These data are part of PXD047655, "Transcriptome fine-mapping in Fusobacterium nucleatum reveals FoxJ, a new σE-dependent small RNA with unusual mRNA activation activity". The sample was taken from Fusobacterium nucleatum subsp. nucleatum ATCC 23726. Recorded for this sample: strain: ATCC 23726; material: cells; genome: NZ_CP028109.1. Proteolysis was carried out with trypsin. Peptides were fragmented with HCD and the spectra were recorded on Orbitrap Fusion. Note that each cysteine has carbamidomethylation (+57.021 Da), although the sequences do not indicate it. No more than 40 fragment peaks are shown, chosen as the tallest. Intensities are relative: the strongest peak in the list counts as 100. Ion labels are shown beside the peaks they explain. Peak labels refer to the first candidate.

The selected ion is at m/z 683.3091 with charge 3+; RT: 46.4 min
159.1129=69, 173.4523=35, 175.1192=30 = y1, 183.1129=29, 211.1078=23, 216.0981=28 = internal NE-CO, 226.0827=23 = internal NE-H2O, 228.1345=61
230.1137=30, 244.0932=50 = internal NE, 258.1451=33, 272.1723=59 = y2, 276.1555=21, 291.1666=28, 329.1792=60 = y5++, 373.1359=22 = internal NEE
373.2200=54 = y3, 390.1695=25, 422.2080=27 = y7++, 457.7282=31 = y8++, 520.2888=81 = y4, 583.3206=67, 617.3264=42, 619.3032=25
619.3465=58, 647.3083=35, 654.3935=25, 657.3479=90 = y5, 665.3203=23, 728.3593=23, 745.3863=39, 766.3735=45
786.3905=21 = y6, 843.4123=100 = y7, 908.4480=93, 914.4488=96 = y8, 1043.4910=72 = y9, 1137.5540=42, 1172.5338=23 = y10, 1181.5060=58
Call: KFNEENNEEAGEHFTPR (very high)
Elemental formula: C87H126N26O32
Calculated monoisotopic mass: 2046.9031 Da
Explained intensity: 48%
Protein: site-specific DNA-methyltransferase (adenine-specific) (hsdM, D5RDS5)
Order taken from the database: K1-N7
Likely also present: LNTQYQNNIEK/2 at m/z 682.84, with b2 228.1345, y2 276.1555, y5 617.3264, y6 745.3863, y7 908.4480, y9 1137.5540